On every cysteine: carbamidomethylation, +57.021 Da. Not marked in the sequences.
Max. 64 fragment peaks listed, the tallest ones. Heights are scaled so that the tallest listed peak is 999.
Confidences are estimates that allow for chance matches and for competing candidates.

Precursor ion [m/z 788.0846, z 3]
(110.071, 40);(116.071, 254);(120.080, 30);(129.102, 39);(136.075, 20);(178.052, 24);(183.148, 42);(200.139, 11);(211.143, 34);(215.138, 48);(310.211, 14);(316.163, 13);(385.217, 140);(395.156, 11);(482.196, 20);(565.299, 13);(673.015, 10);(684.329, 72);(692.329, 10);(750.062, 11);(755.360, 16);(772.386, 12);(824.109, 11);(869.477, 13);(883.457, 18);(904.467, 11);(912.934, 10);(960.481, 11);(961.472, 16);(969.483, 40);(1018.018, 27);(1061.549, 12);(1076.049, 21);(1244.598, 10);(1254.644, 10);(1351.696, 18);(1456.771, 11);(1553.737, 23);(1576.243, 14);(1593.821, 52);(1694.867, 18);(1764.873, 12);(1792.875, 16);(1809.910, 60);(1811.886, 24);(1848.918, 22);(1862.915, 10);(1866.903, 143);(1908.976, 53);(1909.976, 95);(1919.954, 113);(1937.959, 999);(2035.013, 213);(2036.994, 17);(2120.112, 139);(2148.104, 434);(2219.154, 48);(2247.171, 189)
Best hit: RLDPSDAKFVDVIHTDGAPIVP
Confidence: near certain, 99%
Other contenders: none
Modified residues: none; Theoretical neutral mass: 2361.2329 Da; Bonds covered: 15 of 21; Organism: Homo sapiens; Measured neutral mass: 2361.232 Da; Residues whose order the peaks leave open: R1-D3, P4-D6, F9-V10, V12-I13
Ion assignments: y1 (116.071) | y2 (215.138) | b3 (385.217) | b6 (684.329) | b7 (755.360) | b8 (883.457) | b10^2 (565.299) | b11 (1244.598) | b13 (1456.771) | b14 (1593.821) | b15 (1694.867) | b16 (1809.910) | b17 (1866.903) | b18 (1937.959) | b18^2 (969.483) | b19 (2035.013) | b19^2 (1018.018) | b20 (2148.104) | b21 (2247.171) | y3-H2O (310.211) | b16-NH3 (1792.875) | b17-H2O (1848.918) | b18-H2O (1919.954) | b18-H2O^2 (960.481) | a18 (1909.976) | a20 (2120.112) | PI-CO internal (183.148) | AK internal (200.139) | PI internal (211.143) | imm. H (110.071) | imm. F (120.080)

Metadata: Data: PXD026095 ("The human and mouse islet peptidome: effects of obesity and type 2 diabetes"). The study covers Homo sapiens and Mus musculus. Digestion: none; peptides measured without protease treatment. The experiment used Q Exactive as its mass spectrometer.